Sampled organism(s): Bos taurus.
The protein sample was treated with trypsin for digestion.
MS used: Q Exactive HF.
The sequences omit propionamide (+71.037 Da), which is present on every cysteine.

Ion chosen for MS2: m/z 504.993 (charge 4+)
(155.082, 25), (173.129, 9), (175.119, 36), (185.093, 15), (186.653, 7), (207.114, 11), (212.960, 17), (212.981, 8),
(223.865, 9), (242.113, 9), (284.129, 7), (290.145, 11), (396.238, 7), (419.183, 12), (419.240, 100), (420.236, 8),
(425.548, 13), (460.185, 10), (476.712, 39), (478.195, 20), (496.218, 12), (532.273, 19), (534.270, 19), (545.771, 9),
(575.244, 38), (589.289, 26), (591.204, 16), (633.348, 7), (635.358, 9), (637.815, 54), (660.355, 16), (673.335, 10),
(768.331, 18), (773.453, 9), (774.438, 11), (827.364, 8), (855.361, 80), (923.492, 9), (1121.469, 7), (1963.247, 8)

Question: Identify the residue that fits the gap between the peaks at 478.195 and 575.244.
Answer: Taking the difference yields 97.049, in agreement with proline (P), residue mass 97.053.

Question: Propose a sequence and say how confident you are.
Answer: FQSDPPAPSDDSIKIEDR
Posterior probability: 0.99

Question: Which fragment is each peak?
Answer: 175.119 y1, 290.145 y2, 419.183 y3, 425.548 y11^3, 460.185 b4-H2O, 478.195 b4, 532.273 y4, 545.771 y9^2, 575.244 b5, 589.289 y10^2, 637.815 y11^2, 673.335 y12^2, 773.453 y6

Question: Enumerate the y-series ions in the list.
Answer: y1, y2, y3, y4, y6, y9, y10, y11 and y12.

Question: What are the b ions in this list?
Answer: b4 and b5.

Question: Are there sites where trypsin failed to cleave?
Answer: 1: after K14.